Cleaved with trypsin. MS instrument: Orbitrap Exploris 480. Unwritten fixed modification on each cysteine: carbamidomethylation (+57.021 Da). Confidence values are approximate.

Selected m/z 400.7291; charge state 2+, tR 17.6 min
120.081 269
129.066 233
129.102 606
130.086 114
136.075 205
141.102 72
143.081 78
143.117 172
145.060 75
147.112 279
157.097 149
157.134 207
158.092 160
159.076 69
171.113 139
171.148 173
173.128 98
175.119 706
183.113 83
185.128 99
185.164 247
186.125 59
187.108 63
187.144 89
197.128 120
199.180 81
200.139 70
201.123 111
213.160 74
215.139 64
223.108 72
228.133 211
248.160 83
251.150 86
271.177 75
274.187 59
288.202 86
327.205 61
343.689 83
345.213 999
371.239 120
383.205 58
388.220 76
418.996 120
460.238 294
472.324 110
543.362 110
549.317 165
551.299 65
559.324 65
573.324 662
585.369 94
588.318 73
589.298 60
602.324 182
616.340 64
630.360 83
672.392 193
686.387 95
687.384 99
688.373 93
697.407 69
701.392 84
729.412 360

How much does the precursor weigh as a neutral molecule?
799.444 Da, where the mass equals 2 times (m/z − 1.00728).

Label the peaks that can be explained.
345.213 = y3, 573.324 = y5, 129.102 = y1-H2O, 729.412 = y7, 460.238 = y4, 147.112 = y1, 129.066 = b2, 228.133 = b3, 672.392 = y6, 130.086 = y1-NH3, 248.160 = y2, 200.139 = a3, 327.205 = y3-H2O

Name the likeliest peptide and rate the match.
AGVIDPTK, almost certain, 99%

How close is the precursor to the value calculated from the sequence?
The error is -0.4 ppm relative to the theoretical m/z of 400.7293.

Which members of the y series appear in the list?
y1, y2, y3, y4, y5, y6 and y7.